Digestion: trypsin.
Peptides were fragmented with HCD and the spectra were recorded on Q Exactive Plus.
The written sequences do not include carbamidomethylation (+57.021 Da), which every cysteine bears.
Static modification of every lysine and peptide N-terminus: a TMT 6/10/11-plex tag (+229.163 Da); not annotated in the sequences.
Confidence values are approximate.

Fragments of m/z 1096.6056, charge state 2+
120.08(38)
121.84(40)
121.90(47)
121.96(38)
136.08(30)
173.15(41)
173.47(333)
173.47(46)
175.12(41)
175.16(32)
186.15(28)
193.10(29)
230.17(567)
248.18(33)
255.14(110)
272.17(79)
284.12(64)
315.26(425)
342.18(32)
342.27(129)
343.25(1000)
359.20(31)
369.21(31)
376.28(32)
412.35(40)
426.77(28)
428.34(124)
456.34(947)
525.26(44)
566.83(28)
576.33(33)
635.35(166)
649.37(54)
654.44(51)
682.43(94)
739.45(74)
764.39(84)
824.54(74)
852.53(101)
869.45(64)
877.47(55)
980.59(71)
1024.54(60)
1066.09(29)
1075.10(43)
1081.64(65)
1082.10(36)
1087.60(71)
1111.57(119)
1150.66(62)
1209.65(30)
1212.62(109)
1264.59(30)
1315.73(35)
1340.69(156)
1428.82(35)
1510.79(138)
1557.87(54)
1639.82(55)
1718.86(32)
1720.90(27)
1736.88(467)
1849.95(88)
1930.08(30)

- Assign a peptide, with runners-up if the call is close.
  ILPEGIQTSFIEYLSPR [99%]

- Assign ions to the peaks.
  175.12 is y1+ +R | 272.17 is y2+ +P | 359.20 is y3+ +S | 635.35 is y5+ +YL | 764.39 is y6+ +E | 877.47 is y7+ +I | 1024.54 is y8+ +F | 1111.57 is y9+ +S | 1212.62 is y10+ +T | 1340.69 is y11+ +Q | 1510.79 is y13+ +GI | 1639.82 is y14+ +E | 1736.88 is y15+ +P | 1849.95 is y16+ +L | 343.25 is b1+ +I | 456.34 is b2+ +L | 682.43 is b4+ +PE | 739.45 is b5+ +G | 852.53 is b6+ +I | 980.59 is b7+ +Q | 1081.64 is b8+ +T | 1315.73 is b10+ +SF | 1428.82 is b11+ +I | 1557.87 is b12+ +E | 255.14 is y2-NH3+ | 342.18 is y3-NH3+ | 1718.86 is y15-H2O+ | 1150.66 is b9-H2O+ | 315.26 is a1+ | 428.34 is a2+ | 654.44 is a4+ | 824.54 is a6+ | 1087.60 is prec-H2O++ | 284.12 is PEG internal | 525.26 is PEGIQ internal | 120.08 is imm. F | 136.08 is imm. Y | 230.17 is whole tag

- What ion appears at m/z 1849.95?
  Identity of m/z 1849.95: y16+ - the last 16 residues (LPEGIQTSFIEYLSPR), charge 1+.

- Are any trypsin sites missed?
  Zero missed sites.

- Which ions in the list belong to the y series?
  y1, y2, y3, y5, y6, y7, y8, y9, y10, y11, y13, y14, y15 and y16.

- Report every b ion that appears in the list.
  b1, b2, b4, b5, b6, b7, b8, b10, b11 and b12.